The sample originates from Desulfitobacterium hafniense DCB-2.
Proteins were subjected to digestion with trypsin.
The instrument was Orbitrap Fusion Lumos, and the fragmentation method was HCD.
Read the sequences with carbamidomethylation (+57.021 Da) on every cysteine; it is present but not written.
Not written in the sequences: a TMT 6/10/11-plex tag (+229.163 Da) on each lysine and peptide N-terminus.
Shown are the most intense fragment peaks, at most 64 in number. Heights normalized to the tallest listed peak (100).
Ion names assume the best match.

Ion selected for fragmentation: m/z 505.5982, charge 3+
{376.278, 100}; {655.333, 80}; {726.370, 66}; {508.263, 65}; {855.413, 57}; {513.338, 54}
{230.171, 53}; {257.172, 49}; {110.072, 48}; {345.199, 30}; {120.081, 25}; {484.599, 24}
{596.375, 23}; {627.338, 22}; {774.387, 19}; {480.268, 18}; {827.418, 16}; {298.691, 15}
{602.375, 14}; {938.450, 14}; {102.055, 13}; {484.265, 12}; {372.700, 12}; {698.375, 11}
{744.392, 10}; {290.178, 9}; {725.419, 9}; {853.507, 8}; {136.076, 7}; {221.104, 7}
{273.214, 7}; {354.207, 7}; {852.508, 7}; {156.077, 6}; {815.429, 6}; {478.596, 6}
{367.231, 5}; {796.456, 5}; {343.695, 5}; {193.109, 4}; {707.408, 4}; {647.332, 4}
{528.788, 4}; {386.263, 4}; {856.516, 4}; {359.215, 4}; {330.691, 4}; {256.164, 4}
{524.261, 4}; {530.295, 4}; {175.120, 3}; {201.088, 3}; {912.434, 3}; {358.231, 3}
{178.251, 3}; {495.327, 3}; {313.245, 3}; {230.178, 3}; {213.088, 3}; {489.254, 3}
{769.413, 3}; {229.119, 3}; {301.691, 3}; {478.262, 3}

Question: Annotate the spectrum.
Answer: y1 = 376.278; y2 = 513.338; y2^2 = 257.172; y3^2 = 330.691; b1 = 345.199; b2 = 508.263; b3 = 655.333; b4 = 726.370; b5 = 855.413; y2-18 = 495.327; y3-64 = 596.375; y3-64^2 = 298.691; y4-64 = 725.419; y5-64 = 796.456; b6-64 = 938.450; a2 = 480.268; a3 = 627.338; a4 = 698.375; a5 = 827.418; prec-64^3 = 484.265; internal AE = 201.088; immonium E = 102.055; immonium H = 110.072; immonium F = 120.081; immonium Y = 136.076; tag ion = 230.171

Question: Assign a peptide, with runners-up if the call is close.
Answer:
- DYFAEM[Oxidation]HK	very high

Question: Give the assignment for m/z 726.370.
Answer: The ion b4 accounts for m/z 726.370: the first 4 residues (DYFA), charge 1+.

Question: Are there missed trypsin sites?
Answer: There are none.